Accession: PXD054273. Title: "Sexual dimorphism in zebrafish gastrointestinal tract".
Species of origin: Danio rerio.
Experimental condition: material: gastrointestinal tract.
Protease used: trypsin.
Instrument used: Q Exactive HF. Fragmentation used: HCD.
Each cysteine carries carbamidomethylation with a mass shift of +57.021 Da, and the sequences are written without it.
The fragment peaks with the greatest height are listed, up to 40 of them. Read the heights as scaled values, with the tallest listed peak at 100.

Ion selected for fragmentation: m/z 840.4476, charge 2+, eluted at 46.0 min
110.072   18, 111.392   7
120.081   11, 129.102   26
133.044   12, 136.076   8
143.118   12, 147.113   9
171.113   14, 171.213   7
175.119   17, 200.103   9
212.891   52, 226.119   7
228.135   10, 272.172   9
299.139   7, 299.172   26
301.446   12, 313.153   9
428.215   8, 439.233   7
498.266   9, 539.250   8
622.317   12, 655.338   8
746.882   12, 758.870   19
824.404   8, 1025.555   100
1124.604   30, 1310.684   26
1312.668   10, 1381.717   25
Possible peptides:
1. AVQAGEVPFNHEILR, 90%
Elemental formula: C75H118N22O22
Mass error: +0.9 ppm
Share of listed intensity explained: 52%
Neutral mass: 1678.881 Da
Marked peaks:
110.072,imm(H)
120.081,imm(F)
143.118,a_2
171.113,b_2
175.119,y_1
200.103,int. QA
228.135,int. VQ
299.172,b_3
539.250,b_6-NH3
655.338,b_7
746.882,y_13-NH3++
1025.555,y_8
1310.684,y_11
1381.717,y_12